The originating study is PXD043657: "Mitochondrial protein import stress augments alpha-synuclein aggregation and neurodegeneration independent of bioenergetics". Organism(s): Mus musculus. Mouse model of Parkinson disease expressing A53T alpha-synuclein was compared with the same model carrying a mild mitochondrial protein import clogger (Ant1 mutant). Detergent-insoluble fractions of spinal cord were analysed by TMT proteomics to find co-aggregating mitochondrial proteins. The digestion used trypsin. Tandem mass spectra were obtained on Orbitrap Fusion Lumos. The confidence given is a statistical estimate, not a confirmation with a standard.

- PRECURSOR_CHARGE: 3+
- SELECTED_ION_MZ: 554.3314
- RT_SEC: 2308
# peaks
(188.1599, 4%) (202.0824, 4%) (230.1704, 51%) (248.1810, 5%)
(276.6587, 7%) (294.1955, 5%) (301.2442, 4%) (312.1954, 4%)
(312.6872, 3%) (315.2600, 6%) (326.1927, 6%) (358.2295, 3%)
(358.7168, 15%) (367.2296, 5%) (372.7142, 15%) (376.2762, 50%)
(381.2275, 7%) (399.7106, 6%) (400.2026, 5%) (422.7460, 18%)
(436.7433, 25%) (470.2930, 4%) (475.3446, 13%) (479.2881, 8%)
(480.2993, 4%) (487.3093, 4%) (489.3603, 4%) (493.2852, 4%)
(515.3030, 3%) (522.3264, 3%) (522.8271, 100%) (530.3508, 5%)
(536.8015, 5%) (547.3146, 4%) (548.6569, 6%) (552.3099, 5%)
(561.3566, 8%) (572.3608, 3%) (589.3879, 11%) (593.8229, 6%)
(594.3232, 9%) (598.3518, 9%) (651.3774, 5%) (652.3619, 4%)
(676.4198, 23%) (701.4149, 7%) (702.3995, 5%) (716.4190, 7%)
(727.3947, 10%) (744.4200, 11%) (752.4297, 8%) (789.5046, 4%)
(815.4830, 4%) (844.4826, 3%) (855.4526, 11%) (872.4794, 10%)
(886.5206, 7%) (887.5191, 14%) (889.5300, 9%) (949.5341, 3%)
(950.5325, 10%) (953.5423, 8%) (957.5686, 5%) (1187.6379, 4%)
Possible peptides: {"[TMT6plex]-RTQEQISNVK[TMT6plex]": "99%"}
Modifications: a TMT 6/10/11-plex tag on the N-terminus and a TMT 6/10/11-plex tag on K10 | Molecular formula: C65[13C]8H127N19[15N]2O22 | Error: +3.0 ppm | Bond coverage: 6 of 9 | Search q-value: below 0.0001 | Source protein: LIM zinc-binding domain-containing Nebulette (Nebl, Q9DC07) | Residues: 112-121
Interpreted peaks:
230.17	cleaved tag
372.71	b4 2+
376.28	y1
436.74	b5 2+
470.29	b2-NH3
475.34	y2
493.29	b6 2+
536.80	b7 2+
548.66	p-NH3 3+
572.36	y3-NH3
589.39	y3
593.82	b8 2+
594.32	b8 2+ iso1
598.35	b3-NH3
676.42	y4
727.39	b4-NH3
744.42	b4
789.50	y5
844.48	a5
855.45	b5-NH3
872.48	b5